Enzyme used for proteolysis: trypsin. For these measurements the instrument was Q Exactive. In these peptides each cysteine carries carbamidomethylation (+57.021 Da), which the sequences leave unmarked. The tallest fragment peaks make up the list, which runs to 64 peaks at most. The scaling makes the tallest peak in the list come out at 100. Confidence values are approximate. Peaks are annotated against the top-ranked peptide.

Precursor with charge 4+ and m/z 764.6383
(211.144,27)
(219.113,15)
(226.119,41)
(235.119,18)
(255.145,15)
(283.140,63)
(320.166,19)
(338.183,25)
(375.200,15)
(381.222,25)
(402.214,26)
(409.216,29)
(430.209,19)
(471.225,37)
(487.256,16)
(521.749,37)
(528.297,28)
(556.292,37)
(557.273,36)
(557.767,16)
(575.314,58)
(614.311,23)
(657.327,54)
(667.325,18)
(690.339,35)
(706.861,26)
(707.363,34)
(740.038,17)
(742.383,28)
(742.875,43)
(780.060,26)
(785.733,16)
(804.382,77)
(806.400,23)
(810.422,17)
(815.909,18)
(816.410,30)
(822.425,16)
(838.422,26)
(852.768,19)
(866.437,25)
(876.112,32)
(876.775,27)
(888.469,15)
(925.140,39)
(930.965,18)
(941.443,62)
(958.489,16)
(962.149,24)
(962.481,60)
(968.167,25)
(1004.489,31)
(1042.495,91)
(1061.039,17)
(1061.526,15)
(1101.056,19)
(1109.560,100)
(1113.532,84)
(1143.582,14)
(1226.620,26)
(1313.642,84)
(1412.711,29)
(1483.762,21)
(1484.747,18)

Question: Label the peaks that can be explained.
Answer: 211.144 int(PL) | 219.113 int(FA) | 226.119 int(PQ) | 235.119 int(HP) | 255.145 a3 | 283.140 b3 | 338.183 int(SLH) | 375.200 y3 | 402.214 a4 | 409.216 int(ASLH) | 430.209 b4 | 471.225 y8(2+) | 487.256 int(PLFE) | 521.749 y9(2+) | 557.273 y10(2+) | 575.314 y5 | 657.327 y12(2+) | 690.339 y6 | 706.861 y13(2+) | 707.363 y13(2+) M+1 | 740.038 y20(3+) | 742.383 y14(2+) | 785.733 y21(3+) | 804.382 y7 | 810.422 a8 | 815.909 y15(2+) | 816.410 y15(2+) M+1 | 822.425 b15(2+) | 838.422 b8 | 866.437 y16(2+) | 876.112 y24(3+) | 925.140 y25(3+) | 930.965 y17(2+) | 941.443 y8 | 1004.489 y18(2+) | 1042.495 y9 | 1061.039 y19(2+) | 1101.056 y20-17(2+) | 1109.560 y20(2+) | 1113.532 y10 | 1226.620 y11 | 1313.642 y12 | 1412.711 y13 | 1483.762 y14

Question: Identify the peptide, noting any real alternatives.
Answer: GPQFASLHPLFETFAVSLATHNDSIAER 99%